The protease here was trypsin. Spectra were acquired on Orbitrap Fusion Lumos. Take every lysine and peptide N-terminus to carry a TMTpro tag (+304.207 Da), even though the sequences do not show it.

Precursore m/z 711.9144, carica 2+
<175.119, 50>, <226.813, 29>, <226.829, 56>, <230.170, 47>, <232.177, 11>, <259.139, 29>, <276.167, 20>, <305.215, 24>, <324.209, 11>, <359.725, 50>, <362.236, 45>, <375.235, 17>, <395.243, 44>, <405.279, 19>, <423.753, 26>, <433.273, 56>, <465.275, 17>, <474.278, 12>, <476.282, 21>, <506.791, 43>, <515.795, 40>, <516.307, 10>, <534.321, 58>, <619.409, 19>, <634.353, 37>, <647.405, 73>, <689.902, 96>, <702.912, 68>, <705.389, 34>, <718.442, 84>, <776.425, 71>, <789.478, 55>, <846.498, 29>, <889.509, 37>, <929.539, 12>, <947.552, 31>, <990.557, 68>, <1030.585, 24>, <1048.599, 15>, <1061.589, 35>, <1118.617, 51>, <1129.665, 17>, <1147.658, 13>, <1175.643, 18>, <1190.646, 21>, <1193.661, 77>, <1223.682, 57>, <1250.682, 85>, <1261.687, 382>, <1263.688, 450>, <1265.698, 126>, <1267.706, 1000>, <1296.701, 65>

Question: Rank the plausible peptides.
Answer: GATIAAGTTVTR 99%

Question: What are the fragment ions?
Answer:
* 718.442 = b5
* 647.405 = b4
* 776.425 = y8
* 702.912 = parent-H2O(2+)
* 990.557 = y10
* 534.321 = b3
* 433.273 = b2
* 789.478 = b6
* 175.119 = y1
* 362.236 = b1
* 889.509 = y9
* 634.353 = y6
* 1061.589 = y11
* 705.389 = y7
* 947.552 = b8
* 259.139 = y2-NH3
* 846.498 = b7
* 305.215 = cleaved tag
* 1030.585 = b9-H2O
* 476.282 = y4
* 276.167 = y2
* 405.279 = a2
* 619.409 = a4
* 375.235 = y3
* 1048.599 = b9
* 1147.658 = b10
* 929.539 = b8-H2O
* 516.307 = b3-H2O

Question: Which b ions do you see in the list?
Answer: b1, b2, b3, b4, b5, b6, b7, b8, b9 and b10.

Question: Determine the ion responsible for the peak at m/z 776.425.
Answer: m/z: 776.425 | Ion: y8 | Description: the last 8 residues (AAGTTVTR), charge 1+

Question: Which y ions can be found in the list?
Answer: y1, y2, y3, y4, y6, y7, y8, y9, y10 and y11.